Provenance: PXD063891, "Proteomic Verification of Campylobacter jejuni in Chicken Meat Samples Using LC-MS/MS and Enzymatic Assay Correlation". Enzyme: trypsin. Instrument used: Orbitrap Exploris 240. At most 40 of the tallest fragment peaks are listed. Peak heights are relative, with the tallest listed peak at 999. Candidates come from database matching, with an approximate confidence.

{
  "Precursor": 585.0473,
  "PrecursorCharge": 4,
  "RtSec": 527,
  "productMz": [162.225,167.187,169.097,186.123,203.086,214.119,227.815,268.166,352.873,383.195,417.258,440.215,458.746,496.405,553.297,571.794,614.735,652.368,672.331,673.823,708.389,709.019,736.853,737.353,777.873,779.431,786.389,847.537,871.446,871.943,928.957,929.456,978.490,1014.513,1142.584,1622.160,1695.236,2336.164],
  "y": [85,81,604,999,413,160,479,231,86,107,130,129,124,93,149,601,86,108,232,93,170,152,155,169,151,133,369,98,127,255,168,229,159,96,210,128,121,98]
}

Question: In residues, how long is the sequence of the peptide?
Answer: Length: 23 residues.

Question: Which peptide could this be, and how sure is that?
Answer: NVPAVDGIVENSPEHAGPHGGKR [0.99]

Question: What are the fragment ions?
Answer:
m/z 417.26: y4
m/z 708.39: y7
m/z 779.43: y8
m/z 458.75: y9++
m/z 1142.58: y11
m/z 571.79: y11++
m/z 672.33: y13++
m/z 736.85: y14++
m/z 786.39: y15++
m/z 871.45: y17++
m/z 928.96: y18++
m/z 978.49: y19++
m/z 214.12: b2
m/z 777.87: y15-NH3++
m/z 186.12: a2
m/z 169.10: int PA
m/z 268.17: int VPA
m/z 383.20: int PAVD
m/z 440.22: int PAVDG
m/z 553.30: int PAVDGI
m/z 737.35: y14++ 13C
m/z 871.94: y17++ 13C
m/z 929.46: y18++ 13C

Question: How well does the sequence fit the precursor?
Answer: From the calculated m/z, 585.0478, an error of -0.9 ppm follows.

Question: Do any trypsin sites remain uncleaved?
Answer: n = 1; after K22.